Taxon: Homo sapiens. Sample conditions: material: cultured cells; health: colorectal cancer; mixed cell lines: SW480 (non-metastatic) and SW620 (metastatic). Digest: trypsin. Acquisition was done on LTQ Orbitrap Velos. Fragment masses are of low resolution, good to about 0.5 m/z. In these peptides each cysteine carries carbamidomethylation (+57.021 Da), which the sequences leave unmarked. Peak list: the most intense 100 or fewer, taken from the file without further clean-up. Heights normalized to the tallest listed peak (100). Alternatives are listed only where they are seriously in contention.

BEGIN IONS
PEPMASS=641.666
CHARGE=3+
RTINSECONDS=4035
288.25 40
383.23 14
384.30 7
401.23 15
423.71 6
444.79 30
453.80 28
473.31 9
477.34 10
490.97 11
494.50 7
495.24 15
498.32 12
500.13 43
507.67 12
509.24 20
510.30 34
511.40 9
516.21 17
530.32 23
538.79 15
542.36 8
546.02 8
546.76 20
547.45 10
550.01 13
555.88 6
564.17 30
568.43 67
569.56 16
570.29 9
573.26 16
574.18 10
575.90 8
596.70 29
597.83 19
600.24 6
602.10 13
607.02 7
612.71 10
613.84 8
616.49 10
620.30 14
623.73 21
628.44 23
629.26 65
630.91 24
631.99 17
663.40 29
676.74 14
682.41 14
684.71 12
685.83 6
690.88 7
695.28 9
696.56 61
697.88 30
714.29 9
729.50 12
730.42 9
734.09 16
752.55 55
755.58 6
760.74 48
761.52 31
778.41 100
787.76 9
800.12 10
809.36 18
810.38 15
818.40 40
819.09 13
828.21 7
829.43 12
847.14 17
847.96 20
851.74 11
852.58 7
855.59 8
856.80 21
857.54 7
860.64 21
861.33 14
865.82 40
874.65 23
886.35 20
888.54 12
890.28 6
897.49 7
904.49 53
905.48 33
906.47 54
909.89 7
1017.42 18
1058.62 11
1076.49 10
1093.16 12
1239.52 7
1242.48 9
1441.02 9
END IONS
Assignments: 288.25 y2 | 401.23 y3 | 516.21 y4 | 663.40 y5 | 778.41 y6 | 906.47 y7 | 453.80 y7^2 | 510.30 y8^2 | 1076.49 y9 | 538.79 y9^2 | 682.41 y12^2 | 897.49 y17^2 | 473.31 b5 | 904.49 b10 | 509.24 b11^2 | 573.26 b12^2 | 630.91 b13^2 | 818.40 b16^2 | 498.32 y4-H2O | 542.36 b6-H2O | 629.26 b7-H2O | 829.43 b9-H2O | 809.36 b16-H2O^2 | 888.54 y17-H2O^2 or y7-H2O | 905.48 b10 isotope
Possible peptides:
1. ESGKASSSLGLQDFDLLR | secure
Monoisotopic mass: 1921.9745 Da
Share of listed intensity explained: 36%
Bond coverage: 11 of 17
From protein: Protein kinase C iota type (PRKCI, P41743)
Taxon: Homo sapiens
Measured neutral mass: 1921.976 Da
Residues the ladder does not order: S2-A5, S7-L9, L17-R18